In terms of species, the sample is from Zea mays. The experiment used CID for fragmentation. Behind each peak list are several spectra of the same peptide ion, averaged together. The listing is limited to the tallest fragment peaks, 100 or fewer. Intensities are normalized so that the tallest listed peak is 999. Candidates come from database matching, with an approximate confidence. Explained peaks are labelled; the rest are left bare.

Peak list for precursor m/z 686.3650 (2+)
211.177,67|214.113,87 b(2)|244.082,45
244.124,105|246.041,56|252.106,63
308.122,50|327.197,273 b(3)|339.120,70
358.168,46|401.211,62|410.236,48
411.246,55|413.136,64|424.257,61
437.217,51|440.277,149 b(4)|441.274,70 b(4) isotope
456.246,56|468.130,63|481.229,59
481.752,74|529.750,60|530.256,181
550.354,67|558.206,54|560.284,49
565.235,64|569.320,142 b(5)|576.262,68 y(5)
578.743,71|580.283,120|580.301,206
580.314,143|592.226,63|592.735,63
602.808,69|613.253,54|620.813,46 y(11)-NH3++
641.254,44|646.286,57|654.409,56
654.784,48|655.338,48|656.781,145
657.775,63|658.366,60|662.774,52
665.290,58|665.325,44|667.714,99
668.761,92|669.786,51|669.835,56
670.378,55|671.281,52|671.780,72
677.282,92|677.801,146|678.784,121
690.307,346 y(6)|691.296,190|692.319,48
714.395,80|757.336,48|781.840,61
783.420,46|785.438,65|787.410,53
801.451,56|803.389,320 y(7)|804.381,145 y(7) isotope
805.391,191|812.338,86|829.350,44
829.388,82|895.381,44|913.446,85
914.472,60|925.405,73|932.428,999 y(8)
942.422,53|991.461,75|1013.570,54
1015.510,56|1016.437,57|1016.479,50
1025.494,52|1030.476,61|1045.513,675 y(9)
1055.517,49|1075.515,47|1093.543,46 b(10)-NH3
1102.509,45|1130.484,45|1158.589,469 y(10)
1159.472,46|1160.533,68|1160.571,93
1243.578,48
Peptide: NVLLEINNEASR, firm
Formula: C57H98N18O21 | Calculated mass: 1370.7154 Da | Explained intensity: 39% | Residues whose order the peaks leave open: N1-V2, N8-R12